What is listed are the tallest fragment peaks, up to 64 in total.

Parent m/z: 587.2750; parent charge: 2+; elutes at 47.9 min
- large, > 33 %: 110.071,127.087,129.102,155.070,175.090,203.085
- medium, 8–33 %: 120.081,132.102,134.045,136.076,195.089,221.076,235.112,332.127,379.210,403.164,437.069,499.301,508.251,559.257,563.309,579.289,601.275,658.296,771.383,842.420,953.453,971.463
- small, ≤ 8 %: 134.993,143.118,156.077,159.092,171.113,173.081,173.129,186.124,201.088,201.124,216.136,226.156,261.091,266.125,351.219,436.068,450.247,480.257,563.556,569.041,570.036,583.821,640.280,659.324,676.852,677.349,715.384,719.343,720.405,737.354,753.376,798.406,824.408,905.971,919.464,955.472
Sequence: AMEAIGHAGTCL [99%]
Mods: none
Chemical formula: C48H80N14O16S2
Calculated mass: 1172.5318 Da
Explained intensity: 39%
Cleavages seen: 7 of 11
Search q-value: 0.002
Protein: Proteasome subunit alpha type-4 (PSMA4, P25789)
Measured neutral mass: 1172.535 Da
What each peak is:
ion	m/z
H immonium	110.07
y1	132.10
a2	175.09
b2	203.09
y2	235.11
internal GHA	266.13
b3	332.13
internal AIGH	379.21
b4	403.16
y6	601.28
y7	658.30
y8-H2O	753.38
y8	771.38
y9-H2O	824.41
y9	842.42
y10-H2O	953.45
y10	971.46

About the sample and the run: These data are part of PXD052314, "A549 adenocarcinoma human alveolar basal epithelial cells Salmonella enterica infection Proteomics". Species in the dataset: Escherichia coli and Homo sapiens. Sample conditions: strain: A549; material: cells. Was there a digestion step? No, the peptides were measured without protease treatment. Instrument used: Orbitrap Exploris 480. Fragmentation used: HCD.